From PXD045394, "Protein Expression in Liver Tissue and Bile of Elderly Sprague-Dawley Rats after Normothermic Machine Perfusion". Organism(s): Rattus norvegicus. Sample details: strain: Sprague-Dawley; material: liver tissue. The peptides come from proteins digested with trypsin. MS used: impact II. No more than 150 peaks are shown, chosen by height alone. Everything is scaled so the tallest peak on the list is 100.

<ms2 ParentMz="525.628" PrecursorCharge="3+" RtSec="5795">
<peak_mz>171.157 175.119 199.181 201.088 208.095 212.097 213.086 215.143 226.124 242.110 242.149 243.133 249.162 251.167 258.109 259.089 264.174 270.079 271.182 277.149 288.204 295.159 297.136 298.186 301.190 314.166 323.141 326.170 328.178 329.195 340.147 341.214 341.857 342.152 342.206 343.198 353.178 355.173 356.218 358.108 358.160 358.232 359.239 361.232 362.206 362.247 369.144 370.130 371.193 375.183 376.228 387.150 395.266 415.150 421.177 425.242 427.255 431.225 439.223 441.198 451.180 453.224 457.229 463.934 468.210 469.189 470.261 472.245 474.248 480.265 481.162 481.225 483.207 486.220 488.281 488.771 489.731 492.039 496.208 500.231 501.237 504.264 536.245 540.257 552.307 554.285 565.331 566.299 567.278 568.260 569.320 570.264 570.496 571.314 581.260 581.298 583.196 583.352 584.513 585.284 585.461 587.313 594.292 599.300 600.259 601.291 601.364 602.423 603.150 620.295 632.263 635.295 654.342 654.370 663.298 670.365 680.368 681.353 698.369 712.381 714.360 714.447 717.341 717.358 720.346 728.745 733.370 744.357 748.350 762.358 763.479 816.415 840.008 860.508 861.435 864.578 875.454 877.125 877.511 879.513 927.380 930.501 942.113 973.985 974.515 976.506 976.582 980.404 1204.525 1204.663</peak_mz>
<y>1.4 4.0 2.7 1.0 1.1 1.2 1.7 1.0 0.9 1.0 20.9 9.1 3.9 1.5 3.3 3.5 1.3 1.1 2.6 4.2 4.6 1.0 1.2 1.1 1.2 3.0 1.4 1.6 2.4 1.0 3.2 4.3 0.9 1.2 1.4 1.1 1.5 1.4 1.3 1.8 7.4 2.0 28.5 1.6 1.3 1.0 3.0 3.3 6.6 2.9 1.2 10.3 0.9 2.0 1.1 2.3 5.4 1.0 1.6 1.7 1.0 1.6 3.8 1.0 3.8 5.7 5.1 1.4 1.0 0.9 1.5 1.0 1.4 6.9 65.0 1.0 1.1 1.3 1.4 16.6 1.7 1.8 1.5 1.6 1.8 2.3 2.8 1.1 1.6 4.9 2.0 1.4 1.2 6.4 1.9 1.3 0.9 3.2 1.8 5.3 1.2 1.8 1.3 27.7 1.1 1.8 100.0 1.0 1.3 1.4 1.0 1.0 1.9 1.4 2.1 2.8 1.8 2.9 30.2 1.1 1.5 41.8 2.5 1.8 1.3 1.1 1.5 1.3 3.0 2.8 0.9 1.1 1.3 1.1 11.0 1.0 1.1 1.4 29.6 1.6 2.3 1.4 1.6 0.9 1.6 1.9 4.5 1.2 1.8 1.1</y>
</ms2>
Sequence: IQEEVVYLLEALR 0.99
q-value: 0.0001
Neutral mass: 1573.862 Da
Residues the ladder does not order: I1-Q2
Identified fragments: y5 601.364, y4 488.281, y6 714.447, b6 698.369, y7 877.511, y3 359.239, b5 599.300, b2 242.149, b4 500.231, b7 861.435, int QEE 387.150, int LE 243.133, int EEV 358.160, int QEEV 486.220, b3 371.193, int LLEA 427.255, y2 288.204, y8 976.582, y1 175.119, int EEVV 457.229, int EE 259.089, int QE 258.109, int EEV-18 340.147, y5-18 583.352, b4 iso1 501.237, b8 974.515, b3-18 353.178, b4-17 483.207, int VVY 362.206, int LLE 356.218, a3 343.198, int EA 201.088